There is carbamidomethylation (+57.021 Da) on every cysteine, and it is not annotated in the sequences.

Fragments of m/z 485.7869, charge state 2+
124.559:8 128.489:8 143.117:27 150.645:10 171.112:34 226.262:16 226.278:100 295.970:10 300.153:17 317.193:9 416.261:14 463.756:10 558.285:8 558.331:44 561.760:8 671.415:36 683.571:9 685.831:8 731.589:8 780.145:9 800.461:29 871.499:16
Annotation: 143.117 [a2]; 171.112 [b2]; 300.153 [b3]; 317.193 [y3]; 416.261 [y4]; 558.331 [y6]; 671.415 [y7]; 800.461 [y8]; 871.499 [y9]
Ranked matches: {"VAELAAVAAR": "confident"}
PTMs: none | Elemental formula: C42H75N13O13 | Monoisotopic mass: 969.5607 Da | Backbone bonds with an ion: 6 of 9 | Protein match: Uncharacterized protein (CHLRE_04g217904v5, A0A2K3DTE5) | Residues: 248-257 | Protein's organism: Chlamydomonas reinhardtii | Precursor neutral mass: 969.559 Da | Order not shown by the fragments: A8-R10

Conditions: Species listed for the study: Synechocystis sp. PCC 6803 and Chlamydomonas reinhardtii. Peptides were produced with trypsin as the protease. The fragments were produced by HCD.